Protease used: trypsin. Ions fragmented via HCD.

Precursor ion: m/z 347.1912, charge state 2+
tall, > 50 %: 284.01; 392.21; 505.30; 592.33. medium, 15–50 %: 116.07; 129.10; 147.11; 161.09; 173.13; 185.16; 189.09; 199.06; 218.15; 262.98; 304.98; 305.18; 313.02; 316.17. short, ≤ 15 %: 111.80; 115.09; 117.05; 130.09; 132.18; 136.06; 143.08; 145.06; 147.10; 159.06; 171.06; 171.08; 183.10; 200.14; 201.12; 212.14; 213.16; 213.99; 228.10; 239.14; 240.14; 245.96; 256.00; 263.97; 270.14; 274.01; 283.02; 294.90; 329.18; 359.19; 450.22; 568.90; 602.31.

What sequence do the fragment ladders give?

A precursor at m/z 347.1912 with charge 2+ means a neutral mass of 692.368 Da.

y series, read from the C-terminus, beginning at water plus a proton (19.018):
y1 147.11: +128.09 = K
y2 218.15: +71.04 = A
y3 305.18: +87.03 = S
y4 392.21: +87.03 = S
y5 505.30: +113.09 = L/I
y6 592.33: +87.03 = S
The gap from the last y ion to the whole peptide (MH+) is 101.05, which corresponds to T

The peptide that matches is TSLSSAK, with a calculated mass of 692.370 Da. Note that the steps do not separate L from I.

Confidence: 0.99
Marked peaks:
m/z 147.11: y1
m/z 218.15: y2
m/z 305.18: y3
m/z 392.21: y4
m/z 505.30: y5
m/z 592.33: y6
m/z 189.09: b2
m/z 129.10: y1-H2O
m/z 130.09: y1-NH3
m/z 200.14: y2-H2O
m/z 201.12: y2-NH3
m/z 171.08: b2-H2O
m/z 161.09: a2